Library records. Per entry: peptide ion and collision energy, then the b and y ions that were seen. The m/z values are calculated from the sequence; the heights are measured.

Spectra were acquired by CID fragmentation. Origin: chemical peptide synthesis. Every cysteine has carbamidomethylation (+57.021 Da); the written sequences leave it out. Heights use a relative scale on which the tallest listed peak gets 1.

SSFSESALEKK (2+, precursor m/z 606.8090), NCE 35
175.071 : 0.01 = b2
275.208 : 0.21 = y2
322.140 : 0.03 = b3
338.205 : 0.01 = y6 2+
404.250 : 0.08 = y3
409.172 : 0.04 = b4
446.243 : 0.07 = y8 2+
517.334 : 0.12 = y4
519.777 : 1.00 = y9 2+
533.756 : 0.01 = b10 2+
538.214 : 0.03 = b5
563.293 : 0.18 = y10 2+
588.372 : 0.20 = y5
625.246 : 0.01 = b6
675.404 : 0.51 = y6
696.284 : 0.03 = b7
804.446 : 0.30 = y7
809.368 : 0.04 = b8
891.478 : 0.61 = y8
938.410 : 0.13 = b9
1038.547 : 0.19 = y9
1066.505 : 0.02 = b10
1125.579 : 0.01 = y10

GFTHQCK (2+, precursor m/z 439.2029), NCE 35
147.113 : 0.17 = y1
205.097 : 0.27 = b2
222.106 : 0.05 = b4 2+
286.135 : 0.29 = b5 2+
286.634 : 0.23 = y4 2+
306.145 : 0.16 = b3
307.143 : 0.34 = y2
337.158 : 1.00 = y5 2+
366.150 : 0.48 = b6 2+
443.204 : 0.02 = b4
571.262 : 0.17 = b5
572.261 : 0.58 = y4
673.309 : 0.33 = y5
731.293 : 0.38 = b6

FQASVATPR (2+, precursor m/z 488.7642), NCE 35
175.119 : 0.01 = y1
272.166 : 0.11 = y5 2+
272.172 : 0.11 = y2
276.134 : 0.53 = b2
315.682 : 0.01 = y6 2+
347.171 : 0.18 = b3
351.201 : 0.01 = y7 2+
373.219 : 0.16 = y3
415.230 : 0.03 = y8 2+
434.203 : 0.05 = b4
444.257 : 0.37 = y4
533.272 : 0.11 = b5
543.325 : 0.10 = y5
604.309 : 0.04 = b6
630.357 : 0.28 = y6
701.394 : 1.00 = y7
705.357 : 0.04 = b7
802.409 : 0.01 = b8
829.453 : 0.01 = y8

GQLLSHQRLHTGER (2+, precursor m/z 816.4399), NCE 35
299.171 : 0.13 = b3
304.162 : 0.03 = y2
361.183 : 0.09 = y3
412.255 : 0.04 = b4
434.741 : 0.01 = y7 2+
460.757 : 0.01 = b8 2+
462.231 : 0.23 = y4
498.770 : 0.02 = y8 2+
499.287 : 0.04 = b5
517.299 : 0.02 = b9 2+
567.300 : 0.17 = y9 2+
585.828 : 0.10 = b10 2+
599.290 : 0.41 = y5
610.816 : 0.14 = y10 2+
636.346 : 0.24 = b6
636.352 : 0.24 = b11 2+
664.863 : 0.06 = b12 2+
667.358 : 0.12 = y11 2+
712.374 : 0.53 = y6
723.900 : 0.14 = y12 2+
729.384 : 0.36 = b13 2+
764.405 : 0.32 = b7
787.929 : 0.08 = y13 2+
868.475 : 0.05 = y7
920.506 : 0.40 = b8
996.533 : 0.05 = y8
1033.590 : 0.32 = b9
1133.592 : 0.02 = y9
1170.649 : 0.32 = b10
1220.624 : 0.02 = y10
1271.697 : 0.04 = b11
1328.718 : 0.06 = b12
1333.708 : 0.01 = y11
1446.792 : 0.01 = y12
1457.761 : 1.00 = b13

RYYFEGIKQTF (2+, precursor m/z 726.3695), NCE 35
267.134 : 0.03 = y2
320.172 : 0.03 = b2
347.200 : 0.01 = y6 2+
380.177 : 0.01 = b5 2+
395.193 : 0.07 = y3
408.687 : 0.01 = b6 2+
465.229 : 0.02 = b7 2+
483.235 : 0.07 = b3
485.256 : 0.01 = y8 2+
523.287 : 0.27 = y4
529.277 : 0.03 = b8 2+
566.787 : 0.01 = y9 2+
593.306 : 0.81 = b9 2+
630.303 : 0.20 = b4
636.372 : 0.04 = y5
643.830 : 0.36 = b10 2+
648.319 : 0.01 = y10 2+
693.393 : 0.15 = y6
759.346 : 0.35 = b5
816.367 : 0.12 = b6
822.436 : 0.03 = y7
929.452 : 0.88 = b7
969.504 : 0.03 = y8
1057.547 : 1.00 = b8
1132.567 : 0.01 = y9
1185.605 : 0.07 = b9
1286.653 : 0.01 = b10
1295.631 : 0.01 = y10

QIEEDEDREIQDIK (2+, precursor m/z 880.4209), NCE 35
242.150 : 0.01 = b2
260.197 : 0.29 = y2
371.193 : 0.03 = b3
375.224 : 0.11 = y3
451.259 : 0.03 = y7 2+
500.235 : 0.02 = b4
503.282 : 0.08 = y4
508.220 : 0.01 = b8 2+
508.772 : 0.05 = y8 2+
572.741 : 0.14 = b9 2+
573.293 : 0.14 = y9 2+
615.262 : 0.10 = b5
616.366 : 0.17 = y5
629.283 : 0.06 = b10 2+
630.807 : 0.08 = y10 2+
693.313 : 0.08 = b11 2+
695.328 : 0.14 = y11 2+
744.305 : 0.04 = b6
745.409 : 0.08 = y6
750.826 : 0.51 = b12 2+
759.850 : 0.11 = y12 2+
807.368 : 0.25 = b13 2+
816.392 : 0.97 = y13 2+
859.332 : 0.28 = b7
901.510 : 0.59 = y7
1015.433 : 0.02 = b8
1016.537 : 0.14 = y8
1144.475 : 0.15 = b9
1145.580 : 0.22 = y9
1257.559 : 0.16 = b10
1260.607 : 0.14 = y10
1385.618 : 0.11 = b11
1389.649 : 0.05 = y11
1500.645 : 1.00 = b12
1518.692 : 0.07 = y12
1613.729 : 0.16 = b13
1631.776 : 0.02 = y13

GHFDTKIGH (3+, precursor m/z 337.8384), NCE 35
98.047 : 0.01 = b2 2+
107.053 : 0.01 = y2 2+
156.077 : 0.04 = y1
163.595 : 0.01 = y3 2+
195.088 : 0.06 = b2
213.098 : 0.02 = y2
227.642 : 0.01 = y4 2+
229.095 : 0.01 = b4 2+
278.166 : 1.00 = y5 2+
326.182 : 0.19 = y3
342.156 : 0.01 = b3
400.208 : 0.02 = b7 2+
409.214 : 0.05 = y7 2+
428.719 : 0.01 = b8 2+
454.277 : 0.01 = y4
457.183 : 0.46 = b4
477.743 : 0.01 = y8 2+
555.325 : 0.01 = y5
558.231 : 0.01 = b5
670.352 : 0.01 = y6
686.326 : 0.01 = b6

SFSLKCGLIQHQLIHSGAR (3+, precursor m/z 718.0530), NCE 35
195.608 : 0.01 = y4 2+
235.108 : 0.03 = b2
246.156 : 0.01 = y2
264.138 : 0.01 = y5 2+
282.163 : 0.03 = b5 2+
303.178 : 0.05 = y3
322.140 : 0.04 = b3
362.178 : 0.01 = b6 2+
377.222 : 0.03 = y7 2+
390.210 : 0.06 = y4
435.224 : 0.05 = b4
441.251 : 0.04 = y8 2+
447.231 : 0.03 = b8 2+
509.781 : 0.09 = y9 2+
527.268 : 0.12 = y5
563.319 : 0.07 = b5
567.802 : 0.11 = b10 2+
630.352 : 0.19 = y11 2+
636.332 : 0.19 = b11 2+
640.353 : 0.33 = y6
700.361 : 1.00 = b12 2+
723.349 : 0.04 = b6
753.437 : 0.21 = y7
756.903 : 0.12 = b13 2+
780.371 : 0.07 = b7
795.420 : 0.45 = y14 2+
813.445 : 0.17 = b14 2+
859.468 : 0.22 = y15 2+
881.495 : 0.14 = y8
893.455 : 0.08 = b8
916.010 : 0.14 = y16 2+
925.491 : 0.19 = b16 2+
954.001 : 0.08 = b17 2+
959.526 : 0.22 = y17 2+
989.520 : 0.14 = b18 2+
1006.539 : 0.05 = b9
1018.554 : 0.10 = y9
1033.060 : 0.04 = y18 2+
1134.598 : 0.08 = b10
1146.613 : 0.03 = y10
1259.697 : 0.03 = y11
1271.656 : 0.01 = b11
1372.781 : 0.01 = y12
1512.799 : 0.01 = b13